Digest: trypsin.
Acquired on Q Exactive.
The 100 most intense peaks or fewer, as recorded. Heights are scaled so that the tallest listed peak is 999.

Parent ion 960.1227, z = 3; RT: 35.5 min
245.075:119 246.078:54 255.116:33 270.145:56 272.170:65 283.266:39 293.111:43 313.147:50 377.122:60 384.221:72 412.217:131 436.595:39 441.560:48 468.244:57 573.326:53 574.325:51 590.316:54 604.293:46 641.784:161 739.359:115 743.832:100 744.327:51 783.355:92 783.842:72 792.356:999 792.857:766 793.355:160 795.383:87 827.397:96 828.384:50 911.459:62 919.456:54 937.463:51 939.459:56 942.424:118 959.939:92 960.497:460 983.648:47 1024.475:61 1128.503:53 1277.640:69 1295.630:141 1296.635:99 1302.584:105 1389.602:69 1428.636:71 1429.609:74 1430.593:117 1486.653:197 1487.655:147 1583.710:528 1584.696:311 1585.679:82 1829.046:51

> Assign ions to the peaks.
270.145  int. TAP
272.170  y(2)
313.147  b(4)
384.221  a(5)
412.217  b(5)
739.359  b(8)
743.832  y(12)²⁺
744.327  y(12)²⁺ isotope
783.355  y(13)-H2O²⁺
783.842  y(13)-NH3²⁺
792.356  y(13)²⁺
792.857  y(13)²⁺ isotope
793.355  y(13)²⁺ 2nd isotope
827.397  y(6)
919.456  b(10)-H2O
937.463  b(10)
942.424  y(7)
1024.475  b(11)
1128.503  y(8)
1277.640  b(14)-H2O
1295.630  b(14)
1296.635  b(14) isotope
1302.584  y(10)
1389.602  y(11)
1486.653  y(12)
1487.655  y(12) isotope
1583.710  y(13)

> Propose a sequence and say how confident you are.
  APSGVPETPTSVTAPPSSSWDTYYQPR (near certain, 99%)